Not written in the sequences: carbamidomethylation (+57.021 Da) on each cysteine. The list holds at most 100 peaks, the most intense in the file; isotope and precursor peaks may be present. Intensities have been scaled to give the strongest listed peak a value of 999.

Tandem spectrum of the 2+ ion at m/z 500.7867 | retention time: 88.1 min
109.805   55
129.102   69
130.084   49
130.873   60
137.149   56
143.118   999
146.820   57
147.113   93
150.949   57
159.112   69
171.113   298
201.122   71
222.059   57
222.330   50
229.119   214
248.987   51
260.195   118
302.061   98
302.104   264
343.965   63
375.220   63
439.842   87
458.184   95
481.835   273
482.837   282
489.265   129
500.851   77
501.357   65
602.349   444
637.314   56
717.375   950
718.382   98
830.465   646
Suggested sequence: GLIDLNDLK
Chance of being right: 0.99
Elemental formula: C44H77N11O15 | Monoisotopic mass: 999.5601 Da | Share of listed intensity explained: 71% | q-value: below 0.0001 | Protein match: Cysteine desulfurase NifS (BSQ49_07415, A0A3S6QPV1) | Residues whose order the peaks leave open: G1-L2
Ion assignments: 147.113 -> y1 | 260.195 -> y2 | 375.220 -> y3 | 489.265 -> y4 | 602.349 -> y5 | 717.375 -> y6 | 830.465 -> y7 | 171.113 -> b2 | 129.102 -> y1-H2O | 130.084 -> y1-NH3 | 143.118 -> a2 | 201.122 -> ID-CO internal | 229.119 -> ID internal | 458.184 -> DLND internal | 718.382 -> y6+i

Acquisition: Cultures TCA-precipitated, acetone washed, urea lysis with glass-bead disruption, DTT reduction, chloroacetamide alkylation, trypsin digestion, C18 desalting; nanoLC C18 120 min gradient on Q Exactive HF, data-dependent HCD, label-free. Experimental condition: organism: Liquorilactobacillus hordei; strain: TMW 1.1822; material: whole culture cells; treatment: none (single culture); time: 10 hour; medium: water kefir medium. Cleaved with trypsin. Tandem mass spectra were obtained on Q Exactive HF by means of HCD fragmentation.